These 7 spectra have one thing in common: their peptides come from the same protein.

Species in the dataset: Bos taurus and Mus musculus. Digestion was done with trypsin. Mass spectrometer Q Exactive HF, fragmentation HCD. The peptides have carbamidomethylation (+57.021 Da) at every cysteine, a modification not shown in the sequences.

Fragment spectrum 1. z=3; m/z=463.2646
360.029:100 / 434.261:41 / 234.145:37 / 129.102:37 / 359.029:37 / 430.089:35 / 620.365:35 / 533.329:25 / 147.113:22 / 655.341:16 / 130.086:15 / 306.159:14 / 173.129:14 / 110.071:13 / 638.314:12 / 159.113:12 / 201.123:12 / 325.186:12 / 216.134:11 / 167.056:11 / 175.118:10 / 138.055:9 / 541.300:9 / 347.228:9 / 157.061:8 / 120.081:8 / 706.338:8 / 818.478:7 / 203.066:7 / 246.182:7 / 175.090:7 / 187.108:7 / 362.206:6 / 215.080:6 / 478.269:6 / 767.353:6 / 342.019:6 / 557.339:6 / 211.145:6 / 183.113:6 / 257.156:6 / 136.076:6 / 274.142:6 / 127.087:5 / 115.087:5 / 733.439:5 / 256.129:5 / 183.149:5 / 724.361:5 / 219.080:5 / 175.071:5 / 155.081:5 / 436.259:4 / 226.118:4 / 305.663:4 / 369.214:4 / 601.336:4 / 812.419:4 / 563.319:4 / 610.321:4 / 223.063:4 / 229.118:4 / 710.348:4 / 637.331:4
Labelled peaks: 147.113 y1, 234.145 y2, 347.228 y3, 434.261 y4, 533.329 y5, 620.365 y6, 733.439 y7, 203.066 b2, 541.300 b5, 655.341 b6, 129.102 y1-H2O, 130.086 y1-NH3, 216.134 y2-H2O, 637.331 b6-H2O, 638.314 b6-NH3, 175.071 a2, 256.129 int SVS-H2O, 274.142 int SVS, 325.186 int PLN
Peptide: SDKPLNLSVSLSK
Conf.: almost certain, 99%

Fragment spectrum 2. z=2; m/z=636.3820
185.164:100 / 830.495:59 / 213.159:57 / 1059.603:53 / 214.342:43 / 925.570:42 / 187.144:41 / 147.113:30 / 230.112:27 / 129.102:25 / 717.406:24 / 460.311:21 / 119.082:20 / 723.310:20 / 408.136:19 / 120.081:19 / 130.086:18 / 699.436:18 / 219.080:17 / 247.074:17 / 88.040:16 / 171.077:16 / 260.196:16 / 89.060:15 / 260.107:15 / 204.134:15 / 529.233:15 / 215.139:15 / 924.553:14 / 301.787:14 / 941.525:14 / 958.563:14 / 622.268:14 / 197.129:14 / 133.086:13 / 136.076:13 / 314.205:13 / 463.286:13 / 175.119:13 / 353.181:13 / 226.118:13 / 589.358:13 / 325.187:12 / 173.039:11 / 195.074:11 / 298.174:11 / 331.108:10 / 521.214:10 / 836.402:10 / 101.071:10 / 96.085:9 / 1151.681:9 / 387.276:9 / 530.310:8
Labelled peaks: 147.113 y1, 260.196 y2, 460.311 y4, 589.358 y5, 717.406 y6, 830.495 y7, 958.563 y8, 1059.603 y9, 530.310 y9++, 213.159 b2, 314.205 b3, 129.102 y1-H2O, 130.086 y1-NH3, 941.525 y8-NH3, 185.164 a2, 187.144 int LT-CO, 197.129 int LT-H2O, 215.139 int LT, 230.112 int TQ, 101.071 imm. Q
Peptide: VLTQLQESLLK
Conf.: almost certain, 99%

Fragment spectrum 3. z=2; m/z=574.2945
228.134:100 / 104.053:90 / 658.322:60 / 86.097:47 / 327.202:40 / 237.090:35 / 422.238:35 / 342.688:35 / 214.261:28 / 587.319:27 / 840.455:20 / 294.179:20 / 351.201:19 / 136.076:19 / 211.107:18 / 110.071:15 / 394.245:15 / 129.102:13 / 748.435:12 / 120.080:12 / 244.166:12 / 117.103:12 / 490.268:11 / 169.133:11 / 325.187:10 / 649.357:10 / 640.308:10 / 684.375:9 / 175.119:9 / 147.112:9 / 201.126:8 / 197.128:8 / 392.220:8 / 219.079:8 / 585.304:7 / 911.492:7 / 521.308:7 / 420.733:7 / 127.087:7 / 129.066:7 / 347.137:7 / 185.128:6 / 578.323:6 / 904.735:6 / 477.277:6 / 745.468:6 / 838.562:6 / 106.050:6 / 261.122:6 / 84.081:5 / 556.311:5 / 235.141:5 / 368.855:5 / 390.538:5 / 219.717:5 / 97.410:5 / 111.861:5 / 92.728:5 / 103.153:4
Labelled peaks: 106.050 y1, 237.090 y2, 658.322 y7, 228.134 b2, 327.202 b3, 490.268 b4, 587.319 b5, 684.375 b6, 840.455 b8, 911.492 b9, 219.079 y2-H2O, 347.137 y4-H2O, 640.308 y7-H2O, 211.107 b2-NH3, 129.066 int GA, 169.133 int PV-CO, 197.128 int PV, 261.122 int YP, 294.179 int PPV, 325.187 int PVGA, 351.201 int PPVG, 422.238 int PPVGA, 104.053 imm. M, 136.076 imm. Y
Peptide: VQVYPPVGAMS
Conf.: almost certain, 99%

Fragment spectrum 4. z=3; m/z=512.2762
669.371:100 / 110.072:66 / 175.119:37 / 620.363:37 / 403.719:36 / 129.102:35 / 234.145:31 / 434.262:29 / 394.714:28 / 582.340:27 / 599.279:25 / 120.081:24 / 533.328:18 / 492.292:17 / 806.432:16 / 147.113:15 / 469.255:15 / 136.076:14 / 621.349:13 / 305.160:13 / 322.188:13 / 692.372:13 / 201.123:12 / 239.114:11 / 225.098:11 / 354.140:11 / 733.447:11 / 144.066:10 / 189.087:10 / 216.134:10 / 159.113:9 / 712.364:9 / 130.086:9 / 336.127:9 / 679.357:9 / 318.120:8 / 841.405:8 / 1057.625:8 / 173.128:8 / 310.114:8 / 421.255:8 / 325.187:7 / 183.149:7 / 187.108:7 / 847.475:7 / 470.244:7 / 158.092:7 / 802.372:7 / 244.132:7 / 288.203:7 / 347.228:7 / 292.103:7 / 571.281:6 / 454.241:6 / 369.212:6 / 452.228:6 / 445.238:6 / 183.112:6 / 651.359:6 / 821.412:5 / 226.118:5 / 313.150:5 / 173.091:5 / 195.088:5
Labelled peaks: 147.113 y1, 234.145 y2, 347.228 y3, 434.262 y4, 533.328 y5, 620.363 y6, 733.447 y7, 847.475 y8, 1057.625 y10, 802.372 b7, 129.102 y1-H2O, 130.086 y1-NH3, 216.134 y2-H2O
Peptide: M[Oxidation]SDKPLNLSVSLSK
Conf.: almost certain, 98%

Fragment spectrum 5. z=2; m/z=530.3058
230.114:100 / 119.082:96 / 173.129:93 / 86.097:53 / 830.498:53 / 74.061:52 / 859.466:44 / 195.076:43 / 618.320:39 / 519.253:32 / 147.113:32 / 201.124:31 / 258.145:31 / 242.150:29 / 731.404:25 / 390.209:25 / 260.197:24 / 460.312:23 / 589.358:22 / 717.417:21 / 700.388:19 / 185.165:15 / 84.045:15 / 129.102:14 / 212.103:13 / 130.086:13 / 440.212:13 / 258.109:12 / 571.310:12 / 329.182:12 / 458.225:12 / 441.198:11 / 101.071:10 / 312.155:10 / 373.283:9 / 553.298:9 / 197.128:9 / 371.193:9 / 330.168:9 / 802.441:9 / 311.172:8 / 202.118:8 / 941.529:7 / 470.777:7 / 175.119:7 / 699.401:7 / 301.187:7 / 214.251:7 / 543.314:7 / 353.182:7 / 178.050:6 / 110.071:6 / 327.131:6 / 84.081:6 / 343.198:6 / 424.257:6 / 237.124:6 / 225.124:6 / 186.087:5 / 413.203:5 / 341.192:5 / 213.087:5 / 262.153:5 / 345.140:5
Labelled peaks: 147.113 y1, 260.197 y2, 373.283 y3, 460.312 y4, 589.358 y5, 717.417 y6, 830.498 y7, 230.114 b2, 343.198 b3, 129.102 y1-H2O, 130.086 y1-NH3, 699.401 y6-H2O, 700.388 y6-NH3, 941.529 y8-NH3, 470.777 y8-H2O++, 212.103 b2-H2O, 213.087 b2-NH3, 74.061 a1, 202.118 a2, 312.155 int ESL-H2O, 327.131 int QES-H2O, 330.168 int ESL, 345.140 int QES, 353.182 int LQE-H2O, 371.193 int LQE, 458.225 int LQES, 84.045 imm. E-H2O, 84.081 imm. K-NH3, 86.097 imm. L/I, 101.071 imm. Q
Peptide: TQLQESLLK
Conf.: almost certain, 99%

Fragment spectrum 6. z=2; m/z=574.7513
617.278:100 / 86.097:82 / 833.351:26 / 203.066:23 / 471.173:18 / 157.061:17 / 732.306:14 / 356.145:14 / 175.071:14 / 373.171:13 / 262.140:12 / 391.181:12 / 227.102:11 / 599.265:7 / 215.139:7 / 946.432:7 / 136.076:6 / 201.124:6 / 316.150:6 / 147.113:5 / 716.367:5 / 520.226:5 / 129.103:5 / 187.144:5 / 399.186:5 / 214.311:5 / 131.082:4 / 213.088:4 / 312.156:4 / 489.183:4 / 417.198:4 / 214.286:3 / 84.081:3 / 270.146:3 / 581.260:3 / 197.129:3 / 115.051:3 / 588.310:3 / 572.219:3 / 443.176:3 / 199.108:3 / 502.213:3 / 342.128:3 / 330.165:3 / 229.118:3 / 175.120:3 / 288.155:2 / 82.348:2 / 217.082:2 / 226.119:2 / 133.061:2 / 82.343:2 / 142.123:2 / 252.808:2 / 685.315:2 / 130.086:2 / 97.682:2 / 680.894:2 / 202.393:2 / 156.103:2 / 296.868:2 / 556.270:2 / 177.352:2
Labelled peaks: 147.113 y1, 262.140 y2, 391.181 y3, 520.226 y4, 617.278 y5, 732.306 y6, 833.351 y7, 946.432 y8, 203.066 b2, 316.150 b3, 417.198 b4, 129.103 y1-H2O, 130.086 y1-NH3, 373.171 y3-H2O, 502.213 y4-H2O, 599.265 y5-H2O, 399.186 b4-H2O, 175.071 a2, 288.155 a3, 187.144 int IT-CO, 197.129 int IT-H2O, 199.108 int PE-CO, 201.124 int DI-CO, 213.088 int DP, 215.139 int IT, 217.082 int TD, 227.102 int PE, 229.118 int DI, 312.156 int DIT-H2O, 330.165 int DIT, 342.128 int DPE, 356.145 int PEE, 443.176 int TDPE, 471.173 int DPEE, 84.081 imm. K-NH3, 86.097 imm. L/I
Peptide: SDITDPEEDK
Conf.: almost certain, 99%

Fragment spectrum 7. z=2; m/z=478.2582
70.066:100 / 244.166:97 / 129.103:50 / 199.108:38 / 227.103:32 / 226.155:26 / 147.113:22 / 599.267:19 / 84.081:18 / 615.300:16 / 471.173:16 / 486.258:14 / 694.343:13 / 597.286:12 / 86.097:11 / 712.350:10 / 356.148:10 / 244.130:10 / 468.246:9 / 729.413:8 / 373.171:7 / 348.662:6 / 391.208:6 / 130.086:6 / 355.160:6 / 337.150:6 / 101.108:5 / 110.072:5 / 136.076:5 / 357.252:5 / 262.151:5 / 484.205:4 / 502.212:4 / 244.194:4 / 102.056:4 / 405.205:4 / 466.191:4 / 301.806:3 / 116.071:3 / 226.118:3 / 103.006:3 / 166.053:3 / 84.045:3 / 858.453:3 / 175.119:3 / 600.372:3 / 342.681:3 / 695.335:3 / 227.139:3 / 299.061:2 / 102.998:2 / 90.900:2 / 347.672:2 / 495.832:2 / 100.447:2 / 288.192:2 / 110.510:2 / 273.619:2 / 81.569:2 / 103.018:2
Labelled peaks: 147.113 y1, 244.166 y2, 357.252 y3, 600.372 y5, 729.413 y6, 858.453 y7, 227.103 b2, 356.148 b3, 471.173 b4, 599.267 b5, 712.350 b6, 405.205 b7++, 129.103 y1-H2O, 130.086 y1-NH3, 226.155 y2-H2O, 227.139 y2-NH3, 694.343 b6-H2O, 347.672 b6-H2O++, 199.108 a2, 244.130 int DK, 355.160 int EDK-H2O, 373.171 int EDK, 486.258 int EDKI, 502.212 int EEDK, 70.066 imm. P, 84.045 imm. E-H2O, 84.081 imm. K-NH3, 86.097 imm. L/I, 101.108 imm. K, 102.056 imm. E
Peptide: PEEDKIPK
Conf.: almost certain, 99%

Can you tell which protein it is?
S-arrestin (Sag, P20443, Mus musculus).

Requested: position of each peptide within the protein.
VQVYPPVGAMS (89-99), VLTQLQESLLK (100-110), TQLQESLLK (102-110), SDITDPEEDK (155-164), PEEDKIPK (160-167), MSDKPLNLSVSLSK (199-212), SDKPLNLSVSLSK (200-212).

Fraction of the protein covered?
A total of 49 of 403 residues (12%).